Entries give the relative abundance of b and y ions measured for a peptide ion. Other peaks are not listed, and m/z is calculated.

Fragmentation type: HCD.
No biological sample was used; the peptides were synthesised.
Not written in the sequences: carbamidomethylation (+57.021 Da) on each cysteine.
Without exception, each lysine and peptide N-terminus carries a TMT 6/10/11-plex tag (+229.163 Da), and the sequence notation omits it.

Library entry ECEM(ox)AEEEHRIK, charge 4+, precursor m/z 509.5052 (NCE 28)
Mz:261.511 h:1 ion:y4+++; Mz:323.234 h:3 ion:y3++; Mz:347.540 h:2 ion:y6+++; Mz:359.213 h:7 ion:b1+; Mz:376.276 h:2 ion:y1+;
Mz:390.554 h:4 ion:y7+++; Mz:414.233 h:8 ion:y8+++; Mz:456.285 h:13 ion:y5++; Mz:463.245 h:15 ion:y9+++; Mz:489.360 h:1 ion:y2+;
Mz:506.259 h:2 ion:y10+++; Mz:516.220 h:1 ion:b10+++; Mz:519.243 h:23 ion:b2+; Mz:520.806 h:57 ion:y6++; Mz:553.915 h:1 ion:b11+++;
Mz:585.327 h:67 ion:y7++; Mz:620.846 h:100 ion:y8++; Mz:648.286 h:33 ion:b3+; Mz:694.364 h:13 ion:y9++; Mz:795.321 h:8 ion:b4+;
Mz:866.359 h:4 ion:b5+

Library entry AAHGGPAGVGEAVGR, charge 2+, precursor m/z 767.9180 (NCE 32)
Mz:175.119 h:20 ion:y1+; Mz:232.140 h:12 ion:y2+; Mz:301.207 h:61 ion:b1+; Mz:331.209 h:8 ion:y3+; Mz:372.244 h:100 ion:b2+;
Mz:396.222 h:2 ion:b7++; Mz:402.246 h:47 ion:y4+; Mz:424.732 h:7 ion:b8++; Mz:474.267 h:14 ion:b9++; Mz:502.777 h:9 ion:b10++;
Mz:509.303 h:80 ion:b3+; Mz:566.325 h:27 ion:b4+; Mz:567.299 h:26 ion:b11++; Mz:582.299 h:23 ion:y13++; Mz:588.310 h:14 ion:y6+;
Mz:602.817 h:50 ion:b12++; Mz:617.818 h:18 ion:y14++; Mz:623.346 h:27 ion:b5+; Mz:652.351 h:16 ion:b13++; Mz:680.862 h:7 ion:b14++;
Mz:687.378 h:4 ion:y7+; Mz:744.400 h:13 ion:y8+; Mz:791.436 h:10 ion:b7+; Mz:815.437 h:3 ion:y9+; Mz:848.458 h:8 ion:b8+;
Mz:912.490 h:22 ion:y10+; Mz:947.526 h:12 ion:b9+; Mz:969.511 h:27 ion:y11+; Mz:1026.533 h:66 ion:y12+; Mz:1133.590 h:14 ion:b11+;
Mz:1163.592 h:42 ion:y13+; Mz:1204.627 h:3 ion:b12+; Mz:1234.629 h:20 ion:y14+; Mz:1303.696 h:5 ion:b13+; Mz:1360.717 h:6 ion:b14+

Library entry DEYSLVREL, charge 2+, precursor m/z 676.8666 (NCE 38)
Mz:132.102 h:6 ion:y1+; Mz:261.145 h:4 ion:y2+; Mz:345.197 h:56 ion:b1+; Mz:417.246 h:15 ion:y3+; Mz:474.240 h:48 ion:b2+;
Mz:516.314 h:12 ion:y4+; Mz:546.798 h:75 ion:b7++; Mz:611.319 h:23 ion:b8++; Mz:629.398 h:8 ion:y5+; Mz:637.303 h:27 ion:b3+;
Mz:716.430 h:15 ion:y6+; Mz:724.335 h:83 ion:b4+; Mz:837.419 h:100 ion:b5+; Mz:879.493 h:33 ion:y7+; Mz:936.488 h:33 ion:b6+;
Mz:1008.536 h:53 ion:y8+

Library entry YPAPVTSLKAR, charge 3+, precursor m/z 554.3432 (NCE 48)
Mz:175.119 h:43 ion:y1+; Mz:246.156 h:8 ion:y2+; Mz:358.753 h:2 ion:y4++; Mz:393.234 h:100 ion:b1+; Mz:402.269 h:5 ion:y5++;
Mz:452.793 h:6 ion:y6++; Mz:490.286 h:21 ion:b2+; Mz:502.327 h:5 ion:y7++; Mz:550.853 h:51 ion:y8++; Mz:561.323 h:96 ion:b3+;
Mz:586.372 h:23 ion:y9++; Mz:603.414 h:5 ion:y3+; Mz:634.898 h:10 ion:y10++; Mz:716.498 h:3 ion:y4+; Mz:757.445 h:4 ion:b5+;
Mz:803.530 h:10 ion:y5+; Mz:904.578 h:14 ion:y6+; Mz:1003.646 h:7 ion:y7+; Mz:1100.699 h:19 ion:y8+; Mz:1171.736 h:6 ion:y9+;
Mz:1268.789 h:4 ion:y10+

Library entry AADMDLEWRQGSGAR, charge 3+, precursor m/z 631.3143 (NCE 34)
Mz:175.119 h:24 ion:y1+; Mz:246.156 h:1 ion:y2+; Mz:301.207 h:9 ion:b1+; Mz:303.178 h:2 ion:y3+; Mz:366.199 h:2 ion:y7++;
Mz:372.244 h:4 ion:b2+; Mz:390.210 h:3 ion:y4+; Mz:447.231 h:12 ion:y5+; Mz:459.239 h:75 ion:y8++; Mz:487.271 h:34 ion:b3+;
Mz:575.290 h:17 ion:y6+; Mz:580.302 h:100 ion:y10++; Mz:618.312 h:7 ion:b4+; Mz:637.815 h:3 ion:y11++; Mz:659.327 h:6 ion:b9++;
Mz:703.336 h:29 ion:y12++; Mz:723.356 h:1 ion:b10++; Mz:733.339 h:66 ion:b5+; Mz:751.867 h:1 ion:b11++; Mz:760.849 h:3 ion:y13++;
Mz:795.383 h:2 ion:b12++; Mz:796.368 h:8 ion:y14++; Mz:823.893 h:6 ion:b13++; Mz:846.423 h:13 ion:b6+; Mz:859.412 h:11 ion:b14++;
Mz:975.465 h:19 ion:b7+

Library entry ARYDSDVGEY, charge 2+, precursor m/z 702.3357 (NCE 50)
Mz:182.081 h:100 ion:y1+; Mz:301.207 h:46 ion:b1+; Mz:411.719 h:12 ion:b5++; Mz:457.308 h:12 ion:b2+; Mz:469.232 h:61 ion:b6++;
Mz:620.372 h:4 ion:b3+; Mz:735.399 h:15 ion:b4+; Mz:822.431 h:5 ion:b5+; Mz:937.458 h:14 ion:b6+

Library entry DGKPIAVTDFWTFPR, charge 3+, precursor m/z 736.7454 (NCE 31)
Mz:175.119 h:5 ion:y1+; Mz:272.172 h:11 ion:y2+; Mz:345.197 h:22 ion:b1+; Mz:380.242 h:39 ion:b3++; Mz:402.219 h:9 ion:b2+;
Mz:419.240 h:7 ion:y3+; Mz:428.768 h:5 ion:b4++; Mz:485.310 h:33 ion:b5++; Mz:520.288 h:5 ion:y4+; Mz:520.829 h:56 ion:b6++;
Mz:570.363 h:34 ion:b7++; Mz:620.887 h:13 ion:b8++; Mz:678.400 h:100 ion:b9++; Mz:706.367 h:7 ion:y5+; Mz:725.380 h:2 ion:y12++;
Mz:751.935 h:25 ion:b10++; Mz:759.477 h:5 ion:b3+; Mz:844.974 h:7 ion:b11++; Mz:853.436 h:41 ion:y6+; Mz:895.498 h:8 ion:b12++;
Mz:904.009 h:1 ion:y13++; Mz:932.520 h:12 ion:y14++; Mz:968.462 h:6 ion:y7+; Mz:969.032 h:2 ion:b13++; Mz:1069.510 h:10 ion:y8+;
Mz:1168.579 h:5 ion:y9+; Mz:1239.616 h:5 ion:y10+; Mz:1449.753 h:3 ion:y12+

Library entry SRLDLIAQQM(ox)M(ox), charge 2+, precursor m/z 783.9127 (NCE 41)
Mz:166.053 h:33 ion:y1+; Mz:313.089 h:15 ion:y2+; Mz:317.202 h:4 ion:b1+; Mz:407.753 h:30 ion:b5++; Mz:464.295 h:34 ion:b6++;
Mz:473.303 h:12 ion:b2+; Mz:499.813 h:46 ion:b7++; Mz:563.843 h:77 ion:b8++; Mz:586.387 h:5 ion:b3+; Mz:627.872 h:37 ion:b9++;
Mz:701.414 h:100 ion:b4+; Mz:814.498 h:43 ion:b5+; Mz:927.582 h:39 ion:b6+; Mz:998.620 h:48 ion:b7+; Mz:1126.678 h:40 ion:b8+;
Mz:1254.737 h:8 ion:b9+

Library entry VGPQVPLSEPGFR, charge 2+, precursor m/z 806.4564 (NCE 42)
Mz:175.119 h:32 ion:y1+; Mz:322.187 h:5 ion:y2+; Mz:329.239 h:42 ion:b1+; Mz:379.209 h:2 ion:y3+; Mz:386.260 h:27 ion:b2+;
Mz:476.262 h:100 ion:y4+; Mz:483.313 h:3 ion:b3+; Mz:605.304 h:3 ion:y5+; Mz:611.371 h:55 ion:b4+; Mz:692.336 h:5 ion:y6+;
Mz:710.440 h:28 ion:b5+; Mz:805.420 h:2 ion:y7+; Mz:902.473 h:29 ion:y8+; Mz:920.577 h:2 ion:b7+; Mz:1001.541 h:5 ion:y9+;
Mz:1007.609 h:2 ion:b8+; Mz:1129.600 h:2 ion:y10+; Mz:1136.651 h:2 ion:b9+; Mz:1226.653 h:6 ion:y11+; Mz:1283.674 h:14 ion:y12+

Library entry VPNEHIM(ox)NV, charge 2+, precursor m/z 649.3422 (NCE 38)
Mz:232.129 h:3 ion:y2+; Mz:329.239 h:29 ion:b1+; Mz:379.165 h:9 ion:y3+; Mz:403.722 h:100 ion:b5++; Mz:460.264 h:23 ion:b6++;
Mz:533.781 h:12 ion:b7++; Mz:540.334 h:9 ion:b3+; Mz:590.803 h:4 ion:b8++; Mz:629.308 h:2 ion:y5+; Mz:669.377 h:60 ion:b4+;
Mz:806.436 h:26 ion:b5+; Mz:919.520 h:5 ion:b6+; Mz:969.446 h:2 ion:y8+